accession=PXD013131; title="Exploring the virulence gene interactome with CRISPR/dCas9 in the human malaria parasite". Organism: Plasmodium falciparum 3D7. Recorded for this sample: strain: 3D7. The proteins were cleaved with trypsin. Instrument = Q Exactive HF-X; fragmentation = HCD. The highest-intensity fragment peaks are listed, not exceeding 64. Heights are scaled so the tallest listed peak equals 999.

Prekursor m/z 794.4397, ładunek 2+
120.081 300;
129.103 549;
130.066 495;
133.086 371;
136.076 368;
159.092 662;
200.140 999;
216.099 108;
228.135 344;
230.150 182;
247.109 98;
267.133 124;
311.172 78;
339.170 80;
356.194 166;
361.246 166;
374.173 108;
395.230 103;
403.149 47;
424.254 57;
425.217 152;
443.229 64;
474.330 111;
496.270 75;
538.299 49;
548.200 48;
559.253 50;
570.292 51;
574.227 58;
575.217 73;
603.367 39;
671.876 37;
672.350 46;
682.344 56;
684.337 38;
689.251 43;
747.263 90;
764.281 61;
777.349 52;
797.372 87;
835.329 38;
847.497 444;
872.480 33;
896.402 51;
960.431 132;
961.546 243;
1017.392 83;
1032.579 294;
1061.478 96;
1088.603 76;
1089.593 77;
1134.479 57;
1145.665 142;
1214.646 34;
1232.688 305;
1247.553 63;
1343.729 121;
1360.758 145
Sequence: NIQSLANPFEITLK - very strong, 99%
Modifications: none | Calculated mass: 1586.8668 Da | Precursor mass error: -1.2 ppm | Matched intensity: 55% | Cleavages seen: 9 of 13 | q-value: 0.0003 | Protein match: Replication factor C subunit 1 (PF3D7_0219600, O96271) | Protein positions: 600-613 | Measured neutral mass: 1586.865 Da | Residues whose order the peaks leave open: N1-I2, P8-F9, T12-K14
What each peak is: 200.140 a2 | 129.103 y1-H2O | 847.497 y7 | 228.135 b2 | 1232.688 y11 | 120.081 immonium F | 1032.579 y9 | 961.546 y8 | 356.194 b3 | 361.246 y3 | 425.217 b4-H2O | 1360.758 y12 | 1145.665 y10 | 1343.729 y12-NH3 | 474.330 y4 | 216.099 int QS | 374.173 int PFE | 339.170 b3-NH3 | 443.229 b4 | 424.254 y7^2 | 538.299 b5-H2O | 603.367 y5 | 671.876 y12-H2O^2